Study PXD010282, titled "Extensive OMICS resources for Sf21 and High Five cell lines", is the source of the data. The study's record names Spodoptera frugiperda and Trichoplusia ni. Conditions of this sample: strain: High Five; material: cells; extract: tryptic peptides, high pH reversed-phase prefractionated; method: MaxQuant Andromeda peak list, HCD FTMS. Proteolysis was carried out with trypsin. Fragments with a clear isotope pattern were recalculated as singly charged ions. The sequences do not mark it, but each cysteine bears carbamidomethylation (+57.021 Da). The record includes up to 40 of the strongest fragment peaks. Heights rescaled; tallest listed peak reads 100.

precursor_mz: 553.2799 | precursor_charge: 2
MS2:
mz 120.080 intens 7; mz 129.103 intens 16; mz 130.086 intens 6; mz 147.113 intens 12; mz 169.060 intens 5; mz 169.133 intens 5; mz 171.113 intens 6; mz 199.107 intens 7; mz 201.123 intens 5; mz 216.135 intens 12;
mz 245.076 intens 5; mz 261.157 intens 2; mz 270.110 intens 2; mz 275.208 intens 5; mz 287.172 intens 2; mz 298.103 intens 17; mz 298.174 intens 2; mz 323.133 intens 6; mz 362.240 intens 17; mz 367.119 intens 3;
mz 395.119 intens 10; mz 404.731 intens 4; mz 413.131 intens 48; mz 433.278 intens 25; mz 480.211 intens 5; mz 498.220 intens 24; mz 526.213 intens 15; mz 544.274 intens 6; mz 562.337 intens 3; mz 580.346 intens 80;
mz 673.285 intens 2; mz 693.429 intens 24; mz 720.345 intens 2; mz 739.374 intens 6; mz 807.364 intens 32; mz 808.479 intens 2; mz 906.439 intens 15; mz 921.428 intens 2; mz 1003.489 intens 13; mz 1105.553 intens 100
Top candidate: (-17.03)-QGEDIFASKK, 0.99
Precursor mass error: +0.1 ppm | Share of listed intensity explained: 80% | Bond coverage: 8 of 9 | Observed mass: 1104.545 Da
Peak identities: 120.080 = imm F | 129.103 = y1-H2O | 130.086 = y1-NH3 | 147.113 = y1 | 169.060 = b2 | 216.135 = internal SK | 245.076 = internal ED | 270.110 = a3 | 275.208 = y2 | 287.172 = internal ASK | 298.103 = b3 | 362.240 = y3 | 395.119 = b4-H2O | 404.731 = y7 2+ | 413.131 = b4 | 433.278 = y4 | 498.220 = a5 | 526.213 = b5 | 544.274 = precursor-H2O 2+ | 562.337 = y5-H2O | 580.346 = y5 | 673.285 = b6 | 693.429 = y6 | 1105.553 = precursor